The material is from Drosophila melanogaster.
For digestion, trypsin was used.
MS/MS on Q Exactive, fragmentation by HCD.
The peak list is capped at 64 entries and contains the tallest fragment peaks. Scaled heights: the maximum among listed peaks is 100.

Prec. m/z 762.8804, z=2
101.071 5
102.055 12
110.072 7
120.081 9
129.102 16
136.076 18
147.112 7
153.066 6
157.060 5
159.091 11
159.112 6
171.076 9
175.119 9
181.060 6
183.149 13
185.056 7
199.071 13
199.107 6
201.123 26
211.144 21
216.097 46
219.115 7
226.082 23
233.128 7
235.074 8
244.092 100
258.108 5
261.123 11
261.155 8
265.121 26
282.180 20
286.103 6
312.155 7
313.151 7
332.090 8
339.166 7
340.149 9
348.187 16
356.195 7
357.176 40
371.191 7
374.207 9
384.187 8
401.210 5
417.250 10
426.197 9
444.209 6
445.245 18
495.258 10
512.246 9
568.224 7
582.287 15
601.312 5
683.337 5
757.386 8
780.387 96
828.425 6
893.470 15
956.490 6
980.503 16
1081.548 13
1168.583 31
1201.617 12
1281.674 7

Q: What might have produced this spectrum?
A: NEISTSLPTSFSGGK, very strong, 99%

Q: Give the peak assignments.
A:
147.112 y1
261.155 y3
348.187 y4
495.258 y5
582.287 y6
683.337 y7
780.387 y8
893.470 y9
980.503 y10
1081.548 y11
1168.583 y12
1281.674 y13
244.092 b2
357.176 b3
444.209 b4
129.102 y1-H2O
226.082 b2-H2O
339.166 b3-H2O
340.149 b3-NH3
426.197 b4-H2O
216.097 a2
183.149 int LP-CO
199.107 int PT
201.123 int IS
211.144 int LP
102.055 immonium E
120.081 immonium F